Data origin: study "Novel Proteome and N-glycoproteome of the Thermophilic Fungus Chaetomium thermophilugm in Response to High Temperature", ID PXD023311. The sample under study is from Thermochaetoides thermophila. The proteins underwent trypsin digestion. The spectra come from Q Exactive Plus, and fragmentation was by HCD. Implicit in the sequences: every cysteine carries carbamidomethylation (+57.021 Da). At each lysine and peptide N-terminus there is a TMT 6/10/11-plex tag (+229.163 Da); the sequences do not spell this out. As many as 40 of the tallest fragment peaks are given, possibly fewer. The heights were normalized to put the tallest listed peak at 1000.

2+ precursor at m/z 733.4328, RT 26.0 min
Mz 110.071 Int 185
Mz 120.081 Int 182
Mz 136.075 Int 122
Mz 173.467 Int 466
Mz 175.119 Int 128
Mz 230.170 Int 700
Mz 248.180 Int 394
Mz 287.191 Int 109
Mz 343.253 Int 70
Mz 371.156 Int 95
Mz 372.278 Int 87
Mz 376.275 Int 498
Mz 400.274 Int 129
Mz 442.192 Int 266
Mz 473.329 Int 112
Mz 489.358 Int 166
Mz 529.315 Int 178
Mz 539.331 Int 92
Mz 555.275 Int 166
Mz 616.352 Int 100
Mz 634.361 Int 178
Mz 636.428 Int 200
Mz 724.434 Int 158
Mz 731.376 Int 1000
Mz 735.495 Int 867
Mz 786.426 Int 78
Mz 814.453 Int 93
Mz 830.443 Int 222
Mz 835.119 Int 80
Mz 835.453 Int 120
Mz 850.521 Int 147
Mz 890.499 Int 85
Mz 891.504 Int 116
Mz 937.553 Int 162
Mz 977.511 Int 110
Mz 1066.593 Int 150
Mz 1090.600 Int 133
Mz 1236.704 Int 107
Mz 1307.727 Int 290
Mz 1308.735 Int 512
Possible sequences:
1. GIESN[+0.9840]VFLK	99%
Mods: deamidation on N5; Formula: C62[13C]8H114N12[15N]2O19; Theoretical neutral mass: 1464.8594 Da; Precursor mass error: -5.7 ppm; Intensity explained: 59%; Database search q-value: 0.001; Protein: Probable alpha/beta-glucosidase agdC (CTHT_0050770, G0SD45); Residues: 376-384; Observed mass: 1464.851 Da; Residues whose order the peaks leave open: none
Annotation: b5 at 731.38, y4 at 735.50, intact tag at 230.17, y1 at 376.28, b6 at 830.44, y3 at 636.43, F immonium at 120.08, b3 at 529.32, y2 at 489.36, y6 at 937.55, parent-H2O^2 at 724.43, y7 at 1066.59, y5 at 850.52, b8 at 1090.60, b2 at 400.27, b7 at 977.51, b1 at 287.19, b4 at 616.35, a2 at 372.28